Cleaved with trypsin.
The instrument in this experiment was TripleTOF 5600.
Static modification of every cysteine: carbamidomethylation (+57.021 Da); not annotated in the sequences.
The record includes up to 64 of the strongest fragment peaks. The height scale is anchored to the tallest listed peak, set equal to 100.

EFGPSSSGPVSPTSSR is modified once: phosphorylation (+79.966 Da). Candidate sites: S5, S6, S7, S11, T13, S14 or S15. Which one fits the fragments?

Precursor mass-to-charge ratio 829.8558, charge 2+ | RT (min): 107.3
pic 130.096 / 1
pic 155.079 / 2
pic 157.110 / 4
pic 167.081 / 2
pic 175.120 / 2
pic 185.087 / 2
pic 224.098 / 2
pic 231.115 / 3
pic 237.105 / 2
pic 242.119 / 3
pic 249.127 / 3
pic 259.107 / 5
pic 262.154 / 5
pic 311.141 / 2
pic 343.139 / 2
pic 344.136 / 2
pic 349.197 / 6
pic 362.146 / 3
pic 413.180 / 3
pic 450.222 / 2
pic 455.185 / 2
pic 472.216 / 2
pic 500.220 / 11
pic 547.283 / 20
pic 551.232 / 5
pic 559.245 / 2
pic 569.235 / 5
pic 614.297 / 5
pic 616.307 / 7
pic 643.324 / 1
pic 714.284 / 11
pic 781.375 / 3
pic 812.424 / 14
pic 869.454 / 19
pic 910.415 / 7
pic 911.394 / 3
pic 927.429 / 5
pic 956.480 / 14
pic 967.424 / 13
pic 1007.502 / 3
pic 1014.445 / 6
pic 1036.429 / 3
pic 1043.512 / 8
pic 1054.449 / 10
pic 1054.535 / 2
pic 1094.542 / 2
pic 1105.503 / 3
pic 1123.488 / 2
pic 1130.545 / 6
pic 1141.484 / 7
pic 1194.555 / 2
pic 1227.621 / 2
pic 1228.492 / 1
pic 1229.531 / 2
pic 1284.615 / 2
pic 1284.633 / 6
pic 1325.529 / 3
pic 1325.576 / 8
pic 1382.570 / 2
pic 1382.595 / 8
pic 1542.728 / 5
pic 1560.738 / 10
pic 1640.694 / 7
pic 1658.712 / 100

The site turns out to be S11: EFGPSSSGPVS(+79.97)PTSSR. The fragment evidence, y4 at 450.222 and y5 at 547.283, agrees with S11 but not with T13. The modification must be on S11, not on S14, to fit y4 at 450.222 and y5 at 547.283. There is a fit between y6 at 714.284, y8 at 910.415 and y9 at 967.424 and S11, and none between y6 at 714.284, y8 at 910.415 and y9 at 967.424 and S7.

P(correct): 99%
Peak labels: 175.120 y1 | 249.127 a2 | 259.107 b2-H2O | 262.154 y2 | 413.180 b4-H2O | 450.222 y4 | 500.220 b5-H2O | 547.283 y5 | 614.297 y13-H3PO4²⁺ | 616.307 y6-H3PO4 | 714.284 y6 | 812.424 y8-H3PO4 | 869.454 y9-H3PO4 | 910.415 y8 | 927.429 b10-H2O | 956.480 y10-H3PO4 | 967.424 y9 | 1014.445 b11-H3PO4 | 1036.429 y10-H2O | 1043.512 y11-H3PO4 | 1054.449 y10 | 1123.488 y11-H2O | 1130.545 y12-H3PO4 | 1141.484 y11 | 1227.621 y13-H3PO4 | 1284.615 y14-H3PO4 | 1325.576 y13 | 1382.595 y14 | 1658.712 parent